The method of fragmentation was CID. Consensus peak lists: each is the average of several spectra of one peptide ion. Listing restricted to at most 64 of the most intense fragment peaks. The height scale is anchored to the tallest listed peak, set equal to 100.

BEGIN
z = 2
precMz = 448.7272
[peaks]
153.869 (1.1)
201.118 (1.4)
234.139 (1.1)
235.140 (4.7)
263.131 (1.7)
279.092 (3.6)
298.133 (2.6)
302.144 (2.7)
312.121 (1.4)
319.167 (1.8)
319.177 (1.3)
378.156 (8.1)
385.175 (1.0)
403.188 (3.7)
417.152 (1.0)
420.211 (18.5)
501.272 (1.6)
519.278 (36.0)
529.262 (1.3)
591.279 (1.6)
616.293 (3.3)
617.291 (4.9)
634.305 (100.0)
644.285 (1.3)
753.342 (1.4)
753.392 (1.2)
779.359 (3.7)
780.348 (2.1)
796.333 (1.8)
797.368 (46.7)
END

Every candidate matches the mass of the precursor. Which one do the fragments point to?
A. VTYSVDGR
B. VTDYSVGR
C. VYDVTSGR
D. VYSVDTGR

The answer is VYDVTSGR, option C.

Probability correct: 0.99
Annotation:
* 201.118 = int(VT)
* 235.140 = a2
* 263.131 = b2
* 279.092 = int(YD)
* 302.144 = y3-NH3
* 319.177 = y3
* 378.156 = b3
* 403.188 = y4-NH3
* 420.211 = y4
* 501.272 = y5-H2O
* 519.278 = y5
* 616.293 = y6-H2O
* 617.291 = y6-NH3
* 634.305 = y6
* 779.359 = y7-H2O
* 780.348 = y7-NH3
* 797.368 = y7